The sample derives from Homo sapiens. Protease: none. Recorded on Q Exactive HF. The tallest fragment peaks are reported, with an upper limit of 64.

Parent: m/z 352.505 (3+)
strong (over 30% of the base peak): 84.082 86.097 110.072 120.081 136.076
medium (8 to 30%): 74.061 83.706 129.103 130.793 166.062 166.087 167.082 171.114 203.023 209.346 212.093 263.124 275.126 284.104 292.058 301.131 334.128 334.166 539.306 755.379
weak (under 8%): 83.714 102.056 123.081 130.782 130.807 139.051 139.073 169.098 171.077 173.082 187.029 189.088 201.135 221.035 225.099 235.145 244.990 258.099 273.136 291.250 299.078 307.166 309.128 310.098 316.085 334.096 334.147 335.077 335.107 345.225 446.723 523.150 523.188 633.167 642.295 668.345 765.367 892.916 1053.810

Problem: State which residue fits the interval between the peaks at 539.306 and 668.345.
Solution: Spacing 129.039 -> glutamate (E), residue mass 129.043.

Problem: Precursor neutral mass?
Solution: 1054.493 Da, the result of (m/z minus 1.00728) times 3.

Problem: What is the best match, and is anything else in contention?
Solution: YHSEGHRGL (0.99)

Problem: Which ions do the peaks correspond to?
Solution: imm(L/I) at 86.10, imm(E) at 102.06, imm(H) at 110.07, imm(Y) at 136.08, y2-H2O at 171.11, a2 at 273.14, b2 at 301.13, y3 at 345.23, y8++ at 446.72, y5 at 539.31, y6 at 668.35, y7 at 755.38

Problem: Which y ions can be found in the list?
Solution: y3, y5, y6, y7 and y8.

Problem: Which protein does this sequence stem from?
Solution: Mitochondrial glycine transporter (SLC25A38, Q96DW6), residues 169 to 177.

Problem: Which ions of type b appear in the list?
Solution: b2.